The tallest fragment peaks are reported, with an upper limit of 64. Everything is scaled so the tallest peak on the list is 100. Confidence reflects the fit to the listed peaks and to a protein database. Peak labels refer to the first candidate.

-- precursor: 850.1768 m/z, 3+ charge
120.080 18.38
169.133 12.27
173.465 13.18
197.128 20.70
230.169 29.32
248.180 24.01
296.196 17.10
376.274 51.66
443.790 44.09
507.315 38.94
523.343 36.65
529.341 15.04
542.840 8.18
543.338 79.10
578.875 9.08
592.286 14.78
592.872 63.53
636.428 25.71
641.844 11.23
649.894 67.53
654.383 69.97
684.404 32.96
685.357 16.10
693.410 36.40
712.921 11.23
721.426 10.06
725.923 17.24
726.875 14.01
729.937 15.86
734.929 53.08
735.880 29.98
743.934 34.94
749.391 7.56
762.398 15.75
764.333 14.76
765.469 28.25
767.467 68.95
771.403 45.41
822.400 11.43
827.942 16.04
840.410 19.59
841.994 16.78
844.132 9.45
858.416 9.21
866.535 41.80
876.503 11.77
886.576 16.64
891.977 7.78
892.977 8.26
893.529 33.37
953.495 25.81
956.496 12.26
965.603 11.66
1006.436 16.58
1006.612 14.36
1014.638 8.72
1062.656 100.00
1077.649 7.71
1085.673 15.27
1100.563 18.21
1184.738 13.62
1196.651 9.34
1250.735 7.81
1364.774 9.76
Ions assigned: 376.27 y1 +K[+229.1629], 507.32 y2 +M, 654.38 y3 +F, 767.47 y4 +L, 866.54 y5 +V, 965.60 y6 +V, 1062.66 y7 +P, 1250.74 y9 +ST, 1364.77 y10 +N, 886.58 b4, 443.79 b4++, 1014.64 b5 +Q, 1085.67 b6 +A, 543.34 b6++, 1184.74 b7 +V, 592.87 b7++, 649.89 b8++ +N, 693.41 b9++ +S, 743.93 b10++ +T, 841.99 b12++ +PV, 684.40 b9-H2O++, 734.93 b10-H2O++, 169.13 internal PV-CO, 197.13 internal PV, 296.20 internal PVV, 120.08 immonium F, 230.17 cleaved tag
What it could be:
1. [+229.1629]-K[+229.1629]AIDQAVNSTPVVLFMK[+229.1629] (confidence 99%)
Chemical formula: C108[13C]12H201N24[15N]3O30S; Intensity explained: 61%; Bonds covered: 13 of 16; Protein: Monothiol glutaredoxin-5, mitochondrial (CTHT_0061790, G0SFE8); Protein positions: 49-65; Taxon: Chaetomium thermophilum; Order not shown by the fragments: K1-D4

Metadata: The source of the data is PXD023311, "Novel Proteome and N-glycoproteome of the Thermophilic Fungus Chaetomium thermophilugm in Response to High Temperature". Source organism: Thermochaetoides thermophila. Conditions of this sample: strain: CGMCC 3.17990; material: mycelium; medium: CCM medium; time: 3 days growth; temperature: 30, 50 and 55 °C mixed in one TMT set; fraction: 11. Digestion of the proteins employed trypsin. For these measurements the instrument was Q Exactive Plus and fragmentation was done by HCD.